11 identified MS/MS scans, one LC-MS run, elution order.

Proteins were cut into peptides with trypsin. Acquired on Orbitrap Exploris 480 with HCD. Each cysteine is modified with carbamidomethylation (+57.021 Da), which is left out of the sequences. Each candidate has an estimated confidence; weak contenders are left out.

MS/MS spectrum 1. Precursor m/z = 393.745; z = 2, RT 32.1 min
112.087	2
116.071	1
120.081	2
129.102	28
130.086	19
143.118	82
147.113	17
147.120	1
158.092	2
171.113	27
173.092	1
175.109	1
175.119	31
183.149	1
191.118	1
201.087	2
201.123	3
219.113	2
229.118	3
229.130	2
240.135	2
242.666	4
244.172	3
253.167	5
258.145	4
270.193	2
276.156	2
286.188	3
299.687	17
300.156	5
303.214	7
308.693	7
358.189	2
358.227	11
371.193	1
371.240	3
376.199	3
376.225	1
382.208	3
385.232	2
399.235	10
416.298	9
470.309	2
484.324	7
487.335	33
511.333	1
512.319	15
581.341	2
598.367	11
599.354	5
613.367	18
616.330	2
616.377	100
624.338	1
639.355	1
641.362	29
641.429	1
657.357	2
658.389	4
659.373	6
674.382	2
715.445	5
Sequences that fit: {"AVEALKR": "99%"}
Molecular formula: C34H63N11O10 | Measured neutral mass: 785.475 Da
Interpreted peaks: 112.09: imm. R-NH3, 143.12: a2, 158.09: y1-NH3, 171.11: b2, 173.09: int. EA-CO, 175.12: y1, 201.09: int. EA, 201.12: int. VE-CO, 229.12: int. VE, 244.17: y4^2, 286.19: y2-NH3, 299.69: y5-H2O^2, 300.16: b3, 303.21: y2, 308.69: y5^2, 358.23: y6^2, 371.19: b4, 385.23: precursor-NH3^2, 416.30: y3, 470.31: y4-NH3, 487.34: y4, 598.37: y5-H2O, 599.35: y5-NH3, 616.38: y5, 715.45: y6

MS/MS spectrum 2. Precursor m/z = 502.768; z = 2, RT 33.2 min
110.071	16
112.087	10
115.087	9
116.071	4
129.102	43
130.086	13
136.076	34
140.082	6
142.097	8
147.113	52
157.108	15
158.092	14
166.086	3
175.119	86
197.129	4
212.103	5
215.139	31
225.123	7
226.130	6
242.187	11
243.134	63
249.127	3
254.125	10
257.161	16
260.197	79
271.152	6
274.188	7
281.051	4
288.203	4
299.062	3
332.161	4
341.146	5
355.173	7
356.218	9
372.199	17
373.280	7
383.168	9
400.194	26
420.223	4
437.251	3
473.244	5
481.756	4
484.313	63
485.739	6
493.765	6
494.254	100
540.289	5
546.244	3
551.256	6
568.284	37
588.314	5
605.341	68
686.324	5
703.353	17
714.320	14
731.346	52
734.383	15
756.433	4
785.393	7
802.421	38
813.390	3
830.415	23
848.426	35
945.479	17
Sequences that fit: {"RNEPAYVR": "99%"}
Molecular formula: C43H69N15O13 | Measured neutral mass: 1003.521 Da
Interpreted peaks: 112.09: imm. R-NH3, 136.08: imm. Y, 157.11: y1-H2O, 158.09: y1-NH3, 175.12: y1, 249.13: b4^2, 254.13: b2-NH3, 257.16: y2-NH3, 271.15: b2, 274.19: y2, 332.16: int. PAY, 341.15: int. NEP, 372.20: a3, 383.17: b3-NH3, 400.19: b3, 420.22: y3-NH3, 437.25: y3, 493.77: precursor-H2O^2, 494.25: precursor-NH3^2, 540.29: a5, 551.26: b5-NH3, 568.28: b5, 588.31: y5-NH3, 605.34: y5, 703.35: a6, 714.32: b6-NH3, 731.35: b6, 734.38: y6, 802.42: a7, 813.39: b7-NH3, 830.42: b7, 848.43: y7

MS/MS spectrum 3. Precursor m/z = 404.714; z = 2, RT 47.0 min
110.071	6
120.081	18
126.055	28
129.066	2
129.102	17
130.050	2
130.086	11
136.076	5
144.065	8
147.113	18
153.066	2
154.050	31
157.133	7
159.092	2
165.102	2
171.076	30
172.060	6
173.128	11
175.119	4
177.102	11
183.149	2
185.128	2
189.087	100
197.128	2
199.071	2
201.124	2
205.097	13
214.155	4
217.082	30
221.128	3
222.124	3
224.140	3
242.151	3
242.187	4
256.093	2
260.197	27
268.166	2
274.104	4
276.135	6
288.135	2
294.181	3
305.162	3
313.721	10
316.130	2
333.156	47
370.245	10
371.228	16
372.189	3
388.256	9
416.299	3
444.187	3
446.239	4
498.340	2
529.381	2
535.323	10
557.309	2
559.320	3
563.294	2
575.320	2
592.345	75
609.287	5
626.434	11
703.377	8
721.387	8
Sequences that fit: {"SEGFQLK": "99%"}
Molecular formula: C36H57N9O12 | Measured neutral mass: 807.413 Da
Interpreted peaks: 120.08: imm. F, 129.10: y1-H2O, 130.09: y1-NH3, 147.11: y1, 177.10: int. GF-CO, 189.09: a2, 199.07: b2-H2O, 205.10: int. GF, 214.16: int. QL-CO, 217.08: b2, 242.15: int. QL, 242.19: y2-H2O, 256.09: b3-H2O, 260.20: y2, 268.17: y4^2, 274.10: b3, 276.14: int. FQ, 333.16: int. GFQ, 370.25: y3-H2O, 371.23: y3-NH3, 388.26: y3, 446.24: int. GFQL, 535.32: y4, 575.32: y5-NH3, 592.35: y5, 703.38: y6-H2O, 721.39: y6

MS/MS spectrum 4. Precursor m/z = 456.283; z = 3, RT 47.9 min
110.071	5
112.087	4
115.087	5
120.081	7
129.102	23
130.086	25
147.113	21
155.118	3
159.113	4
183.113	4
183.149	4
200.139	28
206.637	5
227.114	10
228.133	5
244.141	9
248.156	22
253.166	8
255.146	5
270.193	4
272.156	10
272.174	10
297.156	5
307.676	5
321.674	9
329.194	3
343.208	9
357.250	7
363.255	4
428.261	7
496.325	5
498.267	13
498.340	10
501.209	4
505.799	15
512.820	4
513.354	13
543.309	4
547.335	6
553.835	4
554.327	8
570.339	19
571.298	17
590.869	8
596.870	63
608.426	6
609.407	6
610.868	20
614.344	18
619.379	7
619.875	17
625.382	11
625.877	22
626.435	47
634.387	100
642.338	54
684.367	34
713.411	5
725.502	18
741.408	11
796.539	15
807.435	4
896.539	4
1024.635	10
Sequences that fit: {"VSRPMAVIRPLK": "99%"}
Molecular formula: C61H111N19O14S | Measured neutral mass: 1365.827 Da
Interpreted peaks: 112.09: imm. R-NH3, 129.10: y1-H2O, 130.09: y1-NH3, 147.11: y1, 159.11: a2, 244.14: int. SR, 270.19: int. IR, 321.67: b6^2, 343.21: b3, 357.25: y3, 363.26: y6^2, 496.33: y4-NH3, 505.80: b9^2, 512.82: y9^2, 513.35: y4, 543.31: a5, 554.33: b10^2, 571.30: b5, 590.87: y10^2, 609.41: y5-NH3, 610.87: b11^2, 614.34: a6, 625.38: y11-H2O^2, 625.88: y11-NH3^2, 626.44: y5, 634.39: y11^2, 642.34: b6, 713.41: a7, 725.50: y6, 741.41: b7, 796.54: y7, 1024.64: y9

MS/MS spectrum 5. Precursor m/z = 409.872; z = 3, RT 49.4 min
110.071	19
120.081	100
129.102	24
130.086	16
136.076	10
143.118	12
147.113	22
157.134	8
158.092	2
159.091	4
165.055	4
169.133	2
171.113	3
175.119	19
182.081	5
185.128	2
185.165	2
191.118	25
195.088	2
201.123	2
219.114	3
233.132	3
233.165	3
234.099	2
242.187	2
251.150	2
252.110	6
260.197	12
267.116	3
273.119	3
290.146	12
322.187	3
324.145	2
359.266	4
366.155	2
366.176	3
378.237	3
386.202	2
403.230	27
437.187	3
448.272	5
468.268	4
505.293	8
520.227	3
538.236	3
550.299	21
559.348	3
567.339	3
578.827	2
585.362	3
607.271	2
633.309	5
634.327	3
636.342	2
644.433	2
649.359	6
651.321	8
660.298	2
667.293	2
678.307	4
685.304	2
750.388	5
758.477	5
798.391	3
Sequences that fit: {"FKEDSAFLDR": "99%"}
Molecular formula: C55H82N14O18 | Measured neutral mass: 1226.594 Da
Interpreted peaks: 120.08: imm. F, 158.09: y1-NH3, 175.12: y1, 191.12: int. AF-CO, 219.11: int. AF, 252.11: b4-NH3^2, 273.12: y2-NH3, 290.15: y2, 386.20: y3-NH3, 403.23: y3, 550.30: y4, 607.27: b5, 660.30: b6-H2O, 678.31: b6

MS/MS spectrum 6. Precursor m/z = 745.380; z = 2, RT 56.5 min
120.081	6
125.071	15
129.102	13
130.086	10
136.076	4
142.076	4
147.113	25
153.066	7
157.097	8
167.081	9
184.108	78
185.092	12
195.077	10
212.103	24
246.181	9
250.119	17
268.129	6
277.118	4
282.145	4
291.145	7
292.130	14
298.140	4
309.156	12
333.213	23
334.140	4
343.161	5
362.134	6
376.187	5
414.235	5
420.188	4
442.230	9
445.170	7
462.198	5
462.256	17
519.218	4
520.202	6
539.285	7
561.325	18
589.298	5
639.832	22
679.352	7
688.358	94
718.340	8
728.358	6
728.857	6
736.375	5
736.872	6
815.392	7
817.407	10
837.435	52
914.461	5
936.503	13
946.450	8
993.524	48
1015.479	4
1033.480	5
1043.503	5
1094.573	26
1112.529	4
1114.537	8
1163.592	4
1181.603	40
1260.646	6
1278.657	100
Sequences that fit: {"NPPSTGVFEVESVK": "99%"}
Molecular formula: C66H104N16O23 | Measured neutral mass: 1488.745 Da
Interpreted peaks: 120.08: imm. F, 129.10: y1-H2O, 130.09: y1-NH3, 147.11: y1, 157.10: int. GV, 167.08: int. PS-H2O, 184.11: a2, 185.09: int. PS, 195.08: b2-NH3, 212.10: b2, 246.18: y2, 277.12: int. FE, 282.15: int. PPS, 291.15: b3-H2O, 292.13: b3-NH3, 309.16: b3, 333.21: y3, 343.16: int. PSTG, 376.19: int. VFE, 442.23: int. PSTGV, 462.26: y4, 539.29: int. PPSTGV, 561.33: y5, 589.30: int. PSTGVF, 639.83: y12^2, 679.35: y13-H2O^2, 688.36: y13^2, 736.38: precursor-H2O^2, 736.87: precursor-NH3^2, 837.44: y7, 936.50: y8, 993.52: y9, 1094.57: y10, 1163.59: y11-H2O, 1181.60: y11, 1260.65: y12-H2O, 1278.66: y12

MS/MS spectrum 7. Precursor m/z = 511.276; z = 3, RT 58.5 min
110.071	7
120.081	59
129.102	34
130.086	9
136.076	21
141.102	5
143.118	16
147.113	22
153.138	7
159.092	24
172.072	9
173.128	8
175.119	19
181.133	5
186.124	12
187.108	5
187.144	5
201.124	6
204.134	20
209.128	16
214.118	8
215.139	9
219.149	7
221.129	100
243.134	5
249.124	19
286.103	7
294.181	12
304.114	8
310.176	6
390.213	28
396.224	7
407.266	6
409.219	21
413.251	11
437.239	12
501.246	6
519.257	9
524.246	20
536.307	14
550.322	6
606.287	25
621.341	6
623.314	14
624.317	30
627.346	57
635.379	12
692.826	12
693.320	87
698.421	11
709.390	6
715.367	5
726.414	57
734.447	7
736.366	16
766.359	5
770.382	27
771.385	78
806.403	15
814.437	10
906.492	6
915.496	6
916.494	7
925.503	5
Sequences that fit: {"KGINVDVISSEWGK": "99%"}
Molecular formula: C68H110N18O22 | Measured neutral mass: 1530.806 Da
Interpreted peaks: 129.10: y1-H2O, 130.09: y1-NH3, 141.10: b3-H2O^2, 147.11: y1, 159.09: imm. W, 186.12: b2, 187.11: y2-NH3, 204.13: y2, 286.10: int. SSE-H2O, 304.11: int. SSE, 390.21: y3, 396.22: b4-NH3, 413.25: b4, 501.25: y4-H2O, 519.26: y4, 606.29: y5, 627.35: b6, 693.32: y6, 698.42: a7, 709.39: b7-NH3, 726.41: b7, 806.40: y7
Likely interfering peptide: TFFVDYAR [z=2] - 175.12: y1, 249.12: b2, 409.22: y3, 524.25: y4, 623.31: y5, 770.38: y6

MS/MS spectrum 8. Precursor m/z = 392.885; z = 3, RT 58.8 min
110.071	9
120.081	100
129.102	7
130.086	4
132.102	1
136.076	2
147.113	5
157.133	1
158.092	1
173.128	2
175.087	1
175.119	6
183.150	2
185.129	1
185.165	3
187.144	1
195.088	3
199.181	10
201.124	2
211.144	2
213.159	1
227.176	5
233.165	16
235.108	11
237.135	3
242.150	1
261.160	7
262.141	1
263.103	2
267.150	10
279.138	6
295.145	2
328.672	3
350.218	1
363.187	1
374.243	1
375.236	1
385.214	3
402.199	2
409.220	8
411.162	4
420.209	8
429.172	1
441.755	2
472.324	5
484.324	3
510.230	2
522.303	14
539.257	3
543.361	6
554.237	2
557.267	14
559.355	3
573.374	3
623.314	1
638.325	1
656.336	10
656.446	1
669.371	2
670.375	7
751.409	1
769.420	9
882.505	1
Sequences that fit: {"FFLLVHGTDK": "99%"}
Molecular formula: C57H85N13O14 | Measured neutral mass: 1175.633 Da
Interpreted peaks: 110.07: imm. H, 120.08: imm. F, 129.10: y1-H2O, 130.09: y1-NH3, 147.11: y1, 185.17: int. LV-CO, 195.09: int. HG, 199.18: int. LL-CO, 213.16: int. LV, 227.18: int. LL, 233.17: int. FL-CO, 237.14: int. VH, 261.16: int. FL, 262.14: y2, 267.15: a2, 279.14: y5^2, 295.15: b2, 328.67: y6^2, 350.22: int. LVH, 363.19: y3, 374.24: int. FLL, 385.21: y7^2, 402.20: y4-H2O, 411.16: int. HGTD, 420.21: y4, 441.76: y8^2, 539.26: y5-H2O, 557.27: y5, 638.33: y6-H2O, 656.34: y6, 751.41: y7-H2O, 769.42: y7, 882.51: y8

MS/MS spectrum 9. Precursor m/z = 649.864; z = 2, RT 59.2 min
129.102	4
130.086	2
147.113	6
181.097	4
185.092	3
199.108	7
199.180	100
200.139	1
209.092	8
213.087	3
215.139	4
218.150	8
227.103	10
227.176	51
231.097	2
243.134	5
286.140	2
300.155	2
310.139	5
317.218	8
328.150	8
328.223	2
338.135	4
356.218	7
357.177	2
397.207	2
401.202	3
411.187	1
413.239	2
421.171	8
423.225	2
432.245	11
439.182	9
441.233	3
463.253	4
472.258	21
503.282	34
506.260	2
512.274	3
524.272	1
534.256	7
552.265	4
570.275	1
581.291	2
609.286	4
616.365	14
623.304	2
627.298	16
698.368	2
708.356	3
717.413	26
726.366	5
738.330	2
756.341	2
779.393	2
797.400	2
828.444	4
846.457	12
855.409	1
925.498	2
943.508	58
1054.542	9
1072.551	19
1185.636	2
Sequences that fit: {"LIEPETIADVAK": "99%"}
Molecular formula: C58H99N13O20 | Measured neutral mass: 1297.713 Da
Interpreted peaks: 129.10: y1-H2O, 130.09: y1-NH3, 147.11: y1, 199.11: int. EP-CO, 199.18: a2, 200.14: y2-H2O, 209.09: int. EP-H2O, 213.09: int. ET-H2O, 215.14: int. TI, 218.15: y2, 227.10: int. EP, 227.18: b2, 231.10: int. ET, 243.13: int. IE, 286.14: int. ADV, 300.16: int. IAD, 310.14: int. PET-H2O, 317.22: y3, 328.15: int. PET, 328.22: a3, 356.22: b3, 357.18: int. ADVA, 401.20: int. TIAD, 432.25: y4, 441.23: int. PETI, 463.25: y9-H2O^2, 472.26: y9^2, 503.28: y5, 512.27: int. PETIA, 616.37: y6, 627.30: int. PETIAD, 717.41: y7, 828.44: y8-H2O, 846.46: y8, 925.50: y9-H2O, 943.51: y9, 1054.54: y10-H2O, 1072.55: y10, 1185.64: y11

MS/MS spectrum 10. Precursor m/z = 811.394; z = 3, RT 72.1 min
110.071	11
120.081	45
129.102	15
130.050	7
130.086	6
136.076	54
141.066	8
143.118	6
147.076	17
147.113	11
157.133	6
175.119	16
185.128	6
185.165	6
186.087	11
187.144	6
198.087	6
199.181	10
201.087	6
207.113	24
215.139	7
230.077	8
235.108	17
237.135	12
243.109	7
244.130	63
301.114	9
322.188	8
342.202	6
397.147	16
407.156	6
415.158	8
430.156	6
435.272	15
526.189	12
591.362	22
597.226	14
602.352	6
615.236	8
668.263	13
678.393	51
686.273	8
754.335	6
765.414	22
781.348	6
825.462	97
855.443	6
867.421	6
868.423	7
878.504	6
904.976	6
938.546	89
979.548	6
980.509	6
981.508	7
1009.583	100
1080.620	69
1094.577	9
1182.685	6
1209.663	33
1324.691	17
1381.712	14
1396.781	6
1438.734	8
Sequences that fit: {"YAFFAEHEETLDTIYDQLVK": "90%"}
Molecular formula: C113H162N24O36 | Measured neutral mass: 2431.160 Da
Interpreted peaks: 110.07: imm. H, 120.08: imm. F, 129.10: y1-H2O, 130.09: y1-NH3, 136.08: imm. Y, 147.11: y1, 207.11: a2, 235.11: b2, 602.35: y5, 765.41: y6, 878.50: y7, 979.55: y8, 1094.58: y9

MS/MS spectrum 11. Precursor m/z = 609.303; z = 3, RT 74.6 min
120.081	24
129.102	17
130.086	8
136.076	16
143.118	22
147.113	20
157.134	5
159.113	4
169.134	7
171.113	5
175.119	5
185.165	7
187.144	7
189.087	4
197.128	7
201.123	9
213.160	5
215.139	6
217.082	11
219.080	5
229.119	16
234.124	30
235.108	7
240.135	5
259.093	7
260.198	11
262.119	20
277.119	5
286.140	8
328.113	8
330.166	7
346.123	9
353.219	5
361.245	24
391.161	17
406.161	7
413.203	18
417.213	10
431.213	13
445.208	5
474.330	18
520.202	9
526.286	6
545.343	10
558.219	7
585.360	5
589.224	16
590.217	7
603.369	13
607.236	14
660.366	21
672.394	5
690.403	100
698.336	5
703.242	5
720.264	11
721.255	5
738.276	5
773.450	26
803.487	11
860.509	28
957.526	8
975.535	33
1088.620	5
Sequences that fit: {"NFEESMLDGLSELTIK": "99%"}
Molecular formula: C79H128N18O29S | Measured neutral mass: 1824.887 Da
Interpreted peaks: 120.08: imm. F, 129.10: y1-H2O, 130.09: y1-NH3, 143.12: int. GL-CO, 147.11: y1, 171.11: int. GL, 187.14: int. LT-CO, 189.09: int. ES-CO, 197.13: int. LT-H2O, 201.12: int. LS, 215.14: int. LT, 217.08: int. ES, 219.08: int. SM, 229.12: int. LD, 234.12: a2, 259.09: int. EE, 260.20: y2, 262.12: b2, 277.12: int. FE, 286.14: int. LDG, 328.11: int. EES-H2O, 330.17: int. LSE, 346.12: int. EES, 361.25: y3, 391.16: b3, 406.16: int. FEE, 431.21: int. SELT, 474.33: y4, 520.20: b4, 585.36: y5-H2O, 589.22: b5-H2O, 603.37: y5, 607.24: b5, 672.39: y6-H2O, 690.40: y6, 720.26: b6-H2O, 721.26: b6-NH3, 738.28: b6, 803.49: y7, 860.51: y8, 957.53: y9-H2O, 975.54: y9, 1088.62: y10